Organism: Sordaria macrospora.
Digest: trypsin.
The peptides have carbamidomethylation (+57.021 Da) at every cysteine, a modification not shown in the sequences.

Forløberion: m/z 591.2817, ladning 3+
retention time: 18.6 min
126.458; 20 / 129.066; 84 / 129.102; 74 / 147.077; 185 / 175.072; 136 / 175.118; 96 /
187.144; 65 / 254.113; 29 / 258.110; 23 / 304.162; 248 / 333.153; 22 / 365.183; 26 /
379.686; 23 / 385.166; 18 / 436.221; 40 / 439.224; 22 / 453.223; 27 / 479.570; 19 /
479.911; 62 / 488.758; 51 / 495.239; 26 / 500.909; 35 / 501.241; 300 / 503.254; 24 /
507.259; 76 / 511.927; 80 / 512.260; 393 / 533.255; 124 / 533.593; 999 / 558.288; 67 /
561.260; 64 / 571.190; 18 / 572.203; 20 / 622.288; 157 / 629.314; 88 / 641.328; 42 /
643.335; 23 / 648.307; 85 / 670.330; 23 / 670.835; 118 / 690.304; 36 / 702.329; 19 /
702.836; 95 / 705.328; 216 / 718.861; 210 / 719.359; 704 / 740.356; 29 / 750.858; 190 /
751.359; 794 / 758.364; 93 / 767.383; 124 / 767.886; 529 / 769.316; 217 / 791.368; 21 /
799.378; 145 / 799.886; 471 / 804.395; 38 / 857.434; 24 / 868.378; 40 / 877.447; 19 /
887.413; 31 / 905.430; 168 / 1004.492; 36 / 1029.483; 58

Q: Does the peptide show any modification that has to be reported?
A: Yes (oxidation on M5).

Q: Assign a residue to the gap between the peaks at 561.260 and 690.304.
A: The step is 129.044; glutamate (E) has residue mass 129.043 and matches it.

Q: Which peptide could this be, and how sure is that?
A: SSPPM(+15.99)ARPIEEQEER [99%]

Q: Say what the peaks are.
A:
| m/z | ion |
|---|---|
| 304.162 | y2 |
| 718.861 | y12-CH4SO²⁺ |
| 750.858 | y12²⁺ |
| 147.077 | a2 |
| 799.378 | y13²⁺ |
| 175.072 | b2 |
| 767.383 | y13-CH4SO²⁺ |
| 533.255 | b10-NH3²⁺ |
| 175.118 | y1 |
| 561.260 | y4 |
| 1029.483 | y8 |
| 690.304 | y5 |
| 500.909 | y12³⁺ |
| 254.113 | b3-H2O |
| 670.330 | b12²⁺ |
| 702.329 | y11²⁺ |